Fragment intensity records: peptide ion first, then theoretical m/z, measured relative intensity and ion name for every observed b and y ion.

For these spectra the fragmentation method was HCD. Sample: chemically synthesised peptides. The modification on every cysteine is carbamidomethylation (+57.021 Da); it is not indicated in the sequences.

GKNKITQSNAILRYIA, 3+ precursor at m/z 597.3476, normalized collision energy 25
186.124:1792 = b2,203.139:644 = y2,300.167:350 = b3,374.739:737 = y6 2+,385.730:602 = b7 2+,
428.262:474 = b4,429.246:1478 = b8 2+,486.267:2571 = b9 2+,521.786:5995 = b10 2+,522.303:3691 = y4,
541.346:992 = b5,574.825:337 = y10 2+,578.328:3833 = b11 2+,625.349:508 = y11 2+,634.870:834 = b12 2+,
635.388:9999 = y5,642.393:542 = b6,712.920:1308 = b13 2+,745.938:438 = y13 2+,748.472:6996 = y6,
770.452:806 = b7,794.452:6352 = b14 2+,802.960:4018 = y14 2+,819.509:4379 = y7,850.994:2054 = b15 2+,
857.484:726 = b8,933.552:1628 = y8,1020.584:1566 = y9,1042.564:779 = b10

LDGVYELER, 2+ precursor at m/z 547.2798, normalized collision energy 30
175.119:1247 = y1,229.118:2676 = b2,286.140:3379 = b3,304.162:357 = y2,355.179:282 = y5 2+,
385.208:601 = b4,417.246:908 = y3,546.288:2215 = y4,548.271:354 = b5,709.352:9999 = y5,
808.420:688 = y6,865.441:5854 = y7,980.468:3283 = y8

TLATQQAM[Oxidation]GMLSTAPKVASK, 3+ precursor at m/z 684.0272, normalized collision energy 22
147.113:367 = y1,215.139:4167 = b2,286.176:1979 = b3,387.224:816 = b4,515.282:543 = b5,
629.398:433 = y6,643.341:406 = b6,668.852:1305 = y13 2+,704.370:2420 = y14 2+,714.378:359 = b7,
768.400:2907 = y15 2+,823.916:2281 = b16 2+,832.429:2551 = y16 2+,882.953:3305 = y17 2+,918.471:9999 = y18 2+

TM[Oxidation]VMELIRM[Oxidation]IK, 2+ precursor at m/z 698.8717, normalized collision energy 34
147.113:7109 = y1,249.090:9999 = b2,348.159:5380 = b3,525.296:1980 = y8 2+,574.830:2092 = y9 2+,
676.417:2439 = y5,789.502:2632 = y6,918.544:4763 = y7,1049.585:7729 = y8,1148.653:4611 = y9

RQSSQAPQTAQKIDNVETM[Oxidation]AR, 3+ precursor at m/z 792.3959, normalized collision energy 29
175.119:975 = y1,246.156:383 = y2,329.667:616 = b6 2+,372.199:207 = b3,378.193:441 = b7 2+,
393.191:301 = y3,442.223:958 = b8 2+,459.231:389 = b4,492.746:2348 = b9 2+,494.239:1260 = y4,
528.265:1186 = b10 2+,587.290:1697 = b5,592.294:842 = b11 2+,596.803:2138 = y10 2+,623.282:2551 = y5,
656.342:853 = b12 2+,658.327:9999 = b6,660.832:1059 = y11 2+,696.351:605 = y12 2+,712.884:6196 = b13 2+,
722.350:973 = y6,746.875:604 = y13 2+,755.379:569 = b7,770.397:5043 = b14 2+,827.419:1892 = b15 2+,
836.393:2450 = y7,859.431:1477 = y15 2+,876.953:651 = b16 2+,883.438:2851 = b8,941.474:1063 = b17 2+,
951.420:6288 = y8,984.486:1827 = b9,1002.494:443 = y18 2+,1055.523:4240 = b10,1064.504:5776 = y9,
1065.516:1881 = b19 2+,1110.040:302 = y20 2+,1183.581:4108 = b11,1192.599:2080 = y10,1311.676:608 = b12,
1320.658:1011 = y11,1391.695:459 = y12

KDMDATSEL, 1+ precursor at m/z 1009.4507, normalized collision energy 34
132.102:222 = y1,244.129:5615 = b2,261.145:295 = y2,348.177:574 = y3,375.170:5561 = b3,
449.224:584 = y4,490.197:9999 = b4,561.234:5688 = b5,662.281:4548 = b6,749.313:2846 = b7,
878.356:4126 = b8

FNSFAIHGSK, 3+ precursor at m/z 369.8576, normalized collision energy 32
147.113:2440 = y1,214.616:1257 = y4 2+,234.145:1238 = y2,262.119:1260 = b2,271.158:761 = y5 2+,
291.166:5937 = y3,306.677:1114 = y6 2+,349.151:995 = b3,380.211:1224 = y7 2+,423.727:481 = y8 2+,
428.225:9999 = y4,541.309:4206 = y5,612.346:9164 = y6,759.415:1872 = y7,846.447:590 = y8

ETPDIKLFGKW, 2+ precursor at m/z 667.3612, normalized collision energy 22
205.097:669 = y1,231.098:954 = b2,333.192:147 = y2,390.214:358 = y3,443.177:199 = b4,
446.276:263 = y7 2+,537.282:288 = y4,552.316:9999 = y9 2+,565.316:568 = b10 2+,602.840:1001 = y10 2+,
650.366:407 = y5,778.461:461 = y6,797.440:121 = b7,891.545:532 = y7,944.509:254 = b8,
1001.530:80 = b9,1006.572:186 = y8,1103.625:2309 = y9,1129.625:427 = b10

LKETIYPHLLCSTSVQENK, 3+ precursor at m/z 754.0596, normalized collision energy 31
147.113:1793 = y1,242.186:5615 = b2,261.156:2920 = y2,371.229:3918 = b3,390.198:1335 = y3,
472.277:1010 = b4,491.771:4406 = b8 2+,518.257:1701 = y4,526.737:301 = y9 2+,548.313:2060 = b9 2+,
585.361:770 = b5,604.856:449 = b10 2+,617.325:1192 = y5,684.871:384 = b11 2+,704.357:1759 = y6,
708.351:3808 = y12 2+,756.877:9999 = y13 2+,805.405:1084 = y7,838.409:4065 = y14 2+,845.477:2096 = b7,
892.437:2981 = y8,894.951:1499 = y15 2+,935.990:459 = b16 2+,945.475:4333 = y16 2+,982.536:1033 = b8,
1009.996:9599 = y17 2+,1052.468:4956 = y9,1074.044:1055 = y18 2+,1095.620:600 = b9,1165.552:4616 = y10,
1278.636:2068 = y11,1415.695:761 = y12,1512.748:2776 = y13

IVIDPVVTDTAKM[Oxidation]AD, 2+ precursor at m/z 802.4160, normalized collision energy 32
134.045:100 = y1,205.082:239 = y2,213.160:9999 = b2,326.244:550 = b3,352.117:584 = y3,
441.271:1398 = b4,480.212:1378 = y4,538.324:329 = b5,551.249:684 = y5,582.284:1770 = y11 2+,
637.392:296 = b6,639.798:103 = y12 2+,652.297:947 = y6,736.460:144 = b7,767.324:743 = y7,
868.372:2063 = y8,967.440:1640 = y9,1066.509:365 = y10,1124.620:67 = b11,1163.561:2641 = y11,
1278.588:904 = y12,1391.672:712 = y13,1490.741:43 = y14

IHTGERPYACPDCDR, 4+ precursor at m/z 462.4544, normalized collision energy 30
175.119:2944 = y1,251.150:7074 = b2,290.146:1012 = y2,331.632:5175 = y5 2+,347.685:178 = b6 2+,
352.198:932 = b3,396.212:501 = b7 2+,450.177:9023 = y3,477.743:3667 = b8 2+,513.262:8236 = b9 2+,
565.203:4638 = y4,593.277:3054 = b10 2+,662.256:9999 = y5,1025.516:295 = b9

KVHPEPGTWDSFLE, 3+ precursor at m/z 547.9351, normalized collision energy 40
148.060:9999 = y1,228.171:356 = b2,261.145:3293 = y2,365.230:3620 = b3,373.203:81 = b7 2+,
423.727:521 = b8 2+,462.282:91 = b4,516.767:398 = b9 2+,574.280:1049 = b10 2+,591.325:1750 = b5,
617.796:605 = b11 2+,691.330:70 = b12 2+,745.399:359 = b7,846.447:1554 = b8,1032.526:236 = b9,
1147.553:338 = b10,1234.585:357 = b11

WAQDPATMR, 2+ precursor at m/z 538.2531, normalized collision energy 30
175.119:546 = y1,258.124:1857 = b2,288.152:840 = y5 2+,306.159:389 = y2,386.182:433 = b3,
407.207:417 = y3,409.695:101 = y7 2+,478.244:379 = y4,501.209:470 = b4,575.297:9999 = y5,
690.324:2639 = y6,818.383:4384 = y7,889.420:3672 = y8

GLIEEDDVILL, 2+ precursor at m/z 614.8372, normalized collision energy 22
132.102:4030 = y1,171.113:1245 = b2,245.186:7211 = y2,284.197:946 = b3,871.404:4814 = b8,
984.488:9999 = b9,1097.573:2534 = b10